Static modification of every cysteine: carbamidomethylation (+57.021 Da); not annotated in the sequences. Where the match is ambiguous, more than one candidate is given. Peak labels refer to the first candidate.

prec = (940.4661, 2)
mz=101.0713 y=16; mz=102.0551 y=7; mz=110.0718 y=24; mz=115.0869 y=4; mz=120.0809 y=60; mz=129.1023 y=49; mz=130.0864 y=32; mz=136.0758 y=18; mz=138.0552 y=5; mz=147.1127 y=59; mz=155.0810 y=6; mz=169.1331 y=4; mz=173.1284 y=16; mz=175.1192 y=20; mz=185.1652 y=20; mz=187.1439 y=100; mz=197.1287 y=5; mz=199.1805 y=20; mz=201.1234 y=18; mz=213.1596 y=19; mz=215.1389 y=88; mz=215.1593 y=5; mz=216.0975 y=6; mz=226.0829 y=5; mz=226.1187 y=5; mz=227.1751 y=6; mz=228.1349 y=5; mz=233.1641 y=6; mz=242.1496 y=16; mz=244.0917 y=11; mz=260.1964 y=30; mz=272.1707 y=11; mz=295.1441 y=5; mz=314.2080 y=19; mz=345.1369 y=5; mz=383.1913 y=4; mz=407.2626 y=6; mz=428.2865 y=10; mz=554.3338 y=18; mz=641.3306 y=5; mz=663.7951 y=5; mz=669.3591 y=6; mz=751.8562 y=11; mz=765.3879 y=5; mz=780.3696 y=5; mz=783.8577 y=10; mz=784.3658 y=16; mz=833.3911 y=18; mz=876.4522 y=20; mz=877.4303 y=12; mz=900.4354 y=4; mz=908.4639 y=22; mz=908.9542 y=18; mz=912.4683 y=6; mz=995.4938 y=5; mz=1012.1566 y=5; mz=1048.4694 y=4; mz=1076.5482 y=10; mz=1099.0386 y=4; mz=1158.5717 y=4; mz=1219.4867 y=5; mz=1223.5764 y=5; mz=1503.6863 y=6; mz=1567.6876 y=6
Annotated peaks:
- a2, 187.1439
- b2, 215.1389
- immonium F, 120.0809
- y1, 147.1127
- y1-H2O, 129.1023
- y1-NH3, 130.0864
- y2, 260.1964
- parent-CH4SO++, 908.4639
- internal IV-CO, 185.1652
- b3, 314.2080
- internal IV, 213.1596
- immonium Y, 136.0758
- y4, 554.3338
- y13++, 833.3911
- internal VT, 201.1234
- y12++ isotope, 784.3658
- internal VT-CO, 173.1284
- y12-CH4SO++, 751.8562
- internal NE, 244.0917
- y12++, 783.8577
- immonium E, 102.0551
- y5, 669.3591
- internal TN, 216.0975
- y3, 407.2626
- internal NE-H2O, 226.0829
- b2-H2O, 197.1287
- internal FF, 295.1441
- internal TNE, 345.1369
- b11++, 663.7951
Matches:
1. TIVTNEYM(+15.99)KDDFFIK (very strong, 99%)
Modifications: oxidation on M8; Monoisotopic mass: 1878.9074 Da; From protein: Phosphatidylinositol transfer protein beta isoform (PITPNB, P48739); Taxon: Homo sapiens

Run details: Taxonomy: Homo sapiens. Digestion: trypsin. Fragmentation type: HCD.